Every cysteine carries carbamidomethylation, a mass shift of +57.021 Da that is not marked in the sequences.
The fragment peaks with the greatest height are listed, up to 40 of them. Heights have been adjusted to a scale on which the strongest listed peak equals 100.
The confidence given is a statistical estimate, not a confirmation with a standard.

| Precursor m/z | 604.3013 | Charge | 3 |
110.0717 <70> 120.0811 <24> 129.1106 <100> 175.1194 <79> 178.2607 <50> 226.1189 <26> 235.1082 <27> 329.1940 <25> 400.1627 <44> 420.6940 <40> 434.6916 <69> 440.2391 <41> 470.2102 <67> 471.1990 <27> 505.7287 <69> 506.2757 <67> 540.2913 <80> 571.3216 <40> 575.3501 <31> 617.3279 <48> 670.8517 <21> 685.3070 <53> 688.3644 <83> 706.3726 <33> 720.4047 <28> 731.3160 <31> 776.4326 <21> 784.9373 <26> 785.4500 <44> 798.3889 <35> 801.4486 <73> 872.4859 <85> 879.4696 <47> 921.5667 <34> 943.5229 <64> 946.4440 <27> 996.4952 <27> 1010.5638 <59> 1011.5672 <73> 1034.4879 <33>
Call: DFHAPYHAALAAEIER - firm, 99%
Modified residues: none | Elemental formula: C82H119N23O24 | Calculated monoisotopic mass: 1809.8798 Da | Error: +1.2 ppm | Share of listed intensity explained: 48% | Organism: Rhizobium etli | Order taken from the database: D1-H3, P5-Y6, A12-E15
Identified fragments:
  110.0717 immonium H
  120.0811 immonium F
  175.1194 y1
  235.1082 a2
  400.1627 b3
  434.6916 b7++
  470.2102 b8++
  471.1990 b4
  505.7287 b9++
  617.3279 y5
  670.8517 y12++
  688.3644 y6
  706.3726 y13++
  731.3160 b6
  801.4486 y7
  872.4859 y8
  943.5229 y9
Probable second peptide in the scan: THFGNQIPQTIIEPGR (3+), giving y3 329.1940, y5 571.3216, b6 685.3070, y7 785.4500, b7 798.3889, y9 1010.5638

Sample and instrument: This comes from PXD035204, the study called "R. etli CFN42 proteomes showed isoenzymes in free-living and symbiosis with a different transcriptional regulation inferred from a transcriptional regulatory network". Sample organism: Rhizobium etli CFN 42. Comparative proteomics of Rhizobium etli CFN42 grown free-living for 6 h in ammonium-succinate minimal medium versus bacteroids isolated from Phaseolus vulgaris nodules at 18 days post-inoculation. Protein profiles were used to identify condition-specific isoenzymes and to infer transcriptional regulatory networks for each state. Sample details: strain: CFN42; material: free-living cells; setting: free-living culture; time: 6 h growth; medium: minimal medium with ammonium chloride and succinate. The protease used was trypsin. MS/MS on LTQ, fragmentation by HCD.